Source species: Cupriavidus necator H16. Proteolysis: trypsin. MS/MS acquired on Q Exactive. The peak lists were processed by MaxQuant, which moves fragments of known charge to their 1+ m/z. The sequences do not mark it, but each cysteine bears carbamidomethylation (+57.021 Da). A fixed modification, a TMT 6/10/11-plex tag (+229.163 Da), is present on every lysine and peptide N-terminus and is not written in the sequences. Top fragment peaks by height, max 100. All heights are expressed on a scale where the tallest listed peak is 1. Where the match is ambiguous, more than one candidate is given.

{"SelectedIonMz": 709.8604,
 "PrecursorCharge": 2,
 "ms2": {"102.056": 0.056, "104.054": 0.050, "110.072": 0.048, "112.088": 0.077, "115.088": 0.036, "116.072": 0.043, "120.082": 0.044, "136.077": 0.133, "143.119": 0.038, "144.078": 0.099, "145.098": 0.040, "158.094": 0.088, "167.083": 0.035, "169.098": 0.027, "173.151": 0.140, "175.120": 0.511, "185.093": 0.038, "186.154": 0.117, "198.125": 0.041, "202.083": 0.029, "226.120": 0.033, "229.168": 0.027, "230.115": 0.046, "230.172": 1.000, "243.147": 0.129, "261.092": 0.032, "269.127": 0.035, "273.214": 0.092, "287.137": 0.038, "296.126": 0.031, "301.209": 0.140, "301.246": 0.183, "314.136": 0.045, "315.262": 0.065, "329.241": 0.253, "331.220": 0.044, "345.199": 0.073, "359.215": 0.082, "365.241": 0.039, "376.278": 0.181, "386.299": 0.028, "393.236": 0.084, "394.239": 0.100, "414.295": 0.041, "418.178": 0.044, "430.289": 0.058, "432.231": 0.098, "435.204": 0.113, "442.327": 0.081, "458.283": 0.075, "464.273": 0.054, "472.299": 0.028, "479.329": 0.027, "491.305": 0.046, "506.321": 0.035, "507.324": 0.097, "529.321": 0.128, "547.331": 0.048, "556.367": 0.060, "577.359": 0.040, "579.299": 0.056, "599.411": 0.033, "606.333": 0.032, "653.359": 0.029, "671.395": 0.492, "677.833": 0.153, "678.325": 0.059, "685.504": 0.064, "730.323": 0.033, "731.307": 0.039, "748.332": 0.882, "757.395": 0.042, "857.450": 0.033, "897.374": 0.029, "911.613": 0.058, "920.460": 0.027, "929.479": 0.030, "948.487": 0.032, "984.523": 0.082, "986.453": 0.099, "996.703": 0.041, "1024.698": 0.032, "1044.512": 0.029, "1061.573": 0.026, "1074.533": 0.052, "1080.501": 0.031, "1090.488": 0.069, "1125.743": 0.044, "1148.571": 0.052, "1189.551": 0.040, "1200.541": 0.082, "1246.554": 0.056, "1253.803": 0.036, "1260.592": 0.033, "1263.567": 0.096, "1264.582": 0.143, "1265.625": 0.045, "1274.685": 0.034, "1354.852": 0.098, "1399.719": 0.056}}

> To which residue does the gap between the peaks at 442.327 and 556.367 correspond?
Observed difference: 114.040. Matching residue: asparagine (N). Residue mass: 114.043.

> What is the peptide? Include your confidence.
VINDPSEMER
Confidence: confident

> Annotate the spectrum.
imm(E) (102.06), imm(M) (104.05), imm(R-NH3) (112.09), y1-NH3 (158.09), y1 (175.12), cleaved tag (230.17), y2-NH3 (287.14), internal PSE-H2O (296.13), a1 (301.25), internal PSE (314.14), b1 (329.24), y3-NH3 (418.18), y3 (435.20), b2 (442.33), b3 (556.37), b4 (671.40), y6-H2O (730.32), y6-NH3 (731.31), y6 (748.33), b7 (984.52), y9 (1090.49)

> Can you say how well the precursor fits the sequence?
The m/z calculates to 709.8610, so the error is -0.8 ppm.

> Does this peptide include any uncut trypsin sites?
It has none.